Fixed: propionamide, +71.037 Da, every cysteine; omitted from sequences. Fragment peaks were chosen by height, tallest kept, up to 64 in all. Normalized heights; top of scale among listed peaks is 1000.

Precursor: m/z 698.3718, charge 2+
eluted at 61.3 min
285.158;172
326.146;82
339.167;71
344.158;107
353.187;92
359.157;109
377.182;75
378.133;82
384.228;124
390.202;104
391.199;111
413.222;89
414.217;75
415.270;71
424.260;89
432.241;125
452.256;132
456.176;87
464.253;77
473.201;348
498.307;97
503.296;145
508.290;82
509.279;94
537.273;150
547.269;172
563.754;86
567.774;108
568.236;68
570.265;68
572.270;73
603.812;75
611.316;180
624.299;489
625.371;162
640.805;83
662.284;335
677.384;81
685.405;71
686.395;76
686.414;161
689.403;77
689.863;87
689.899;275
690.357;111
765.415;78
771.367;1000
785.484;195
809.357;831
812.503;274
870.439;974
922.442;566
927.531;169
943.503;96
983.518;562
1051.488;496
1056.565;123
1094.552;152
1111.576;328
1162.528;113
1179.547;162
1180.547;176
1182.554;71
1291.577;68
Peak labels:
285.158 → b(3)
377.182 → y(6)-18^2+
390.202 → y(3)
413.222 → b(4)
508.290 → b(5)-18
509.279 → b(5)-17
537.273 → y(4)
611.316 → y(10)-18^2+
624.299 → y(5)
625.371 → b(6)
689.863 → precursor-17^2+
771.367 → y(6)
870.439 → y(7)
983.518 → y(8)
1094.552 → y(9)-17
1111.576 → y(9)
Putative peptide: VGQQLVFSFNEK (secure)
Formula: C64H98N16O19
Calculated mass: 1394.7194 Da
Intensity explained: 39%
Cleavages seen: 7 of 11
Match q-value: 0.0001
From protein: Vesicle-fusing ATPase (NSF, P46459)
Location: 132-143
Taxon: Homo sapiens
Measured neutral mass: 1394.729 Da
Cleavage: one end was not made by the enzyme
Order not fixed by the main ion series: V1-Q3, N10-K12

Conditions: This sample is of Homo sapiens origin. Sample conditions: material: cerebral cortex; clinical group: Alzheimer disease; extract: sarkosyl-insoluble fraction. Digest: trypsin. The mass spectrometer used for acquisition was timsTOF Pro.